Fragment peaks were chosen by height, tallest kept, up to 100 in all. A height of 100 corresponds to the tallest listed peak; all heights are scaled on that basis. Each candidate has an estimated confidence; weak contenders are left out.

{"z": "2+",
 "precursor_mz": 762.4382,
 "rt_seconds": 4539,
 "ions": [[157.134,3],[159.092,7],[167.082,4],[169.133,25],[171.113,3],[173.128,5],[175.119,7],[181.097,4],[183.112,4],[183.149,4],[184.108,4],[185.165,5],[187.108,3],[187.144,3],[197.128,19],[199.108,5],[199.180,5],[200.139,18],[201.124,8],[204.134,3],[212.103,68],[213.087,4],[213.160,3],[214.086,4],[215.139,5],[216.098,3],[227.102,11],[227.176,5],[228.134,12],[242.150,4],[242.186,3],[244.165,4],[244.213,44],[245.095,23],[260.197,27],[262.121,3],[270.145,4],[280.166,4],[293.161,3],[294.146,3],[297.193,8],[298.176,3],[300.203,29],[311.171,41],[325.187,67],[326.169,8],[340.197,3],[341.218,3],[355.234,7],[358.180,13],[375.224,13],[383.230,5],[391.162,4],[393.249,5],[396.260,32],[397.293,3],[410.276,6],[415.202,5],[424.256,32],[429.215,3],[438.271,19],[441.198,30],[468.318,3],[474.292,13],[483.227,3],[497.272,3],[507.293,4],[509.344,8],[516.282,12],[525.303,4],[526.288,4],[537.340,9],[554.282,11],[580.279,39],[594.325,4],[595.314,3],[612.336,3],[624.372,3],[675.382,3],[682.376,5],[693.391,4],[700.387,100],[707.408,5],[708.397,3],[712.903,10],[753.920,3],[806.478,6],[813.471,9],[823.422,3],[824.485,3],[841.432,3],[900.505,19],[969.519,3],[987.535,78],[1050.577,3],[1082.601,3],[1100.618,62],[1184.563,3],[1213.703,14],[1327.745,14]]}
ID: VPNIISSIPEVDLK (prob. 0.99)
Mods: none; Monoisotopic mass: 1522.8607 Da; Precursor mass error: +0.8 ppm; Share of listed intensity explained: 72%; Bonds covered: 11 of 13
Labelled peaks: 169.13: a2; 173.13: int. IS-CO; 183.11: int. IS-H2O; 184.11: int. PN-CO; 197.13: b2; 199.11: int. PE-CO; 199.18: int. II-CO; 200.14: int. NI-CO; 201.12: int. IS; 212.10: int. PN; 227.10: int. PE; 227.18: int. II; 228.13: int. NI; 242.19: y2-H2O; 260.20: y2; 280.17: int. SIP-H2O; 293.16: b3-H2O; 294.15: b3-NH3; 298.18: int. SIP; 311.17: b3; 325.19: int. PNI; 326.17: int. PEV; 341.22: int. NII; 375.22: y3; 396.26: a4; 424.26: b4; 438.27: int. PNII; 441.20: int. PEVD; 474.29: y4; 509.34: a5; 525.30: int. PNIIS; 537.34: b5; 554.28: int. PEVDL; 612.34: int. PNIISS; 624.37: b6; 682.38: y6-H2O; 693.39: b7-H2O; 700.39: y6; 712.90: y13++; 753.92: p-NH3++; 806.48: b8-H2O; 813.47: y7; 824.49: b8; 900.51: y8; 969.52: y9-H2O; 987.54: y9; 1050.58: b10; 1082.60: y10-H2O; 1100.62: y10; 1213.70: y11; 1327.75: y12

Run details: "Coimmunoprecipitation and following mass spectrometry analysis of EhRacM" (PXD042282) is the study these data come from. The material is from Entamoeba histolytica HM-1:IMSS. Sample conditions: strain: HM-1:IMSS; material: trophozoites; genotype: empty vector (pEhEx-HA mock); treatment: DSP crosslinking; medium: BIS medium; extract: anti-HA co-immunoprecipitation eluate. The enzyme used for digestion was trypsin. The instrument was Orbitrap Fusion Lumos.